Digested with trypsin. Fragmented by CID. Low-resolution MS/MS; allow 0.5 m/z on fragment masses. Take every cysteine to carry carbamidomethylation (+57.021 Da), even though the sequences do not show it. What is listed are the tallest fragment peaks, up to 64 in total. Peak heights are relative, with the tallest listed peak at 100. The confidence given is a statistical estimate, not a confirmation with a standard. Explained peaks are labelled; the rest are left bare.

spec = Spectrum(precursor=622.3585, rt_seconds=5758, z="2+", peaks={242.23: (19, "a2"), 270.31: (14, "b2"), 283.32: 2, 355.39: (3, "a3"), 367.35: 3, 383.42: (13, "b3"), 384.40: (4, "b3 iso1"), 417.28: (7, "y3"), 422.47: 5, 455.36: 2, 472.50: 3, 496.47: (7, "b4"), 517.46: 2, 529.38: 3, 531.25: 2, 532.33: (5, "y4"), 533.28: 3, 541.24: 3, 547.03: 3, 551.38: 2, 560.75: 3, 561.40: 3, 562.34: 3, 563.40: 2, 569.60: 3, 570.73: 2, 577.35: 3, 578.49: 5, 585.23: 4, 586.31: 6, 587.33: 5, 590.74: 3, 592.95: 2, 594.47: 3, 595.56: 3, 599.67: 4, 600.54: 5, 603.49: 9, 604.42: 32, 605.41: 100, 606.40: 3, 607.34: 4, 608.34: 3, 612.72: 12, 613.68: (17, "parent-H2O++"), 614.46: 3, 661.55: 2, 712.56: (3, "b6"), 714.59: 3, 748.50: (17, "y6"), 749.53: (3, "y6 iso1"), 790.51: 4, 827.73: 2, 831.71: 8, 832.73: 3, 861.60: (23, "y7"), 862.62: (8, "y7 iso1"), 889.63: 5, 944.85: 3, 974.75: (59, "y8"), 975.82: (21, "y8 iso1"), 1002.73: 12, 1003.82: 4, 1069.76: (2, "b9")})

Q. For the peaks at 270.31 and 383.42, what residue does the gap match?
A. That is a gap of 113.11, so it matches leucine or isoleucine (L/I) (residue mass 113.08).

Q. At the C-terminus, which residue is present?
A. R = arginine.

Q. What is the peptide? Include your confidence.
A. LRILSEDIER
Match confidence: 0.90
Alternative assignments: -